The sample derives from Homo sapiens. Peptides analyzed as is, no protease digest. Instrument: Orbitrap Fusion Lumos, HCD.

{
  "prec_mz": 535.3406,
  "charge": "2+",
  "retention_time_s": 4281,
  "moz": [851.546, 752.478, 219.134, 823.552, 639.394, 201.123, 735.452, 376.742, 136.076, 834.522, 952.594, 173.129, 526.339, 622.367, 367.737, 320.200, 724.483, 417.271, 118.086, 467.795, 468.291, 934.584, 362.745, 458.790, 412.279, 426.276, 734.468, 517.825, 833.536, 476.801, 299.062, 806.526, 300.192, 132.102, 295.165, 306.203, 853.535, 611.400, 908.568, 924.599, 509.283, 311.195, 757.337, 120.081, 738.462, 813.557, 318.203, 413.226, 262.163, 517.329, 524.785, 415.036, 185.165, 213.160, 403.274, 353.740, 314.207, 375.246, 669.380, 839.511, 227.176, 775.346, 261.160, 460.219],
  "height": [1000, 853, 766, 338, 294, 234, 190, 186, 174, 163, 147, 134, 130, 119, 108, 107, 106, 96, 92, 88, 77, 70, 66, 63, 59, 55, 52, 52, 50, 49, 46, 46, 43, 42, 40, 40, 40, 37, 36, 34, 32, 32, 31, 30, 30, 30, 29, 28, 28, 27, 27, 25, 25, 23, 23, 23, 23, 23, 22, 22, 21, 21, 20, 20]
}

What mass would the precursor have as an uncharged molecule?
1068.667 Da, which is the difference m/z − 1.00728 multiplied by 2.

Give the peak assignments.
118.09 y1 +V, 219.13 y2 +T, 318.20 y3 +V, 813.56 y7, 413.23 b3 +QQR, 639.39 b5 +LL, 320.20 b5++, 752.48 b6 +L, 376.74 b6++, 851.55 b7 +V, 426.28 b7++, 952.59 b8 +T, 476.80 b8++, 201.12 y2-H2O, 300.19 y3-H2O, 509.28 b4-NH3, 622.37 b5-NH3, 311.20 b5-H2O++, 734.47 b6-H2O, 735.45 b6-NH3, 367.74 b6-H2O++, 833.54 b7-H2O, 834.52 b7-NH3, 417.27 b7-H2O++, 934.58 b8-H2O, 467.80 b8-H2O++, 468.29 b8-NH3++, 611.40 a5, 724.48 a6, 823.55 a7, 924.60 a8, 526.34 precursor-H2O++, 185.17 internal LV-CO, 213.16 internal LV, 227.18 internal LL, 314.21 internal LVT

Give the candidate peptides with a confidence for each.
QQRLLLVTV, 99%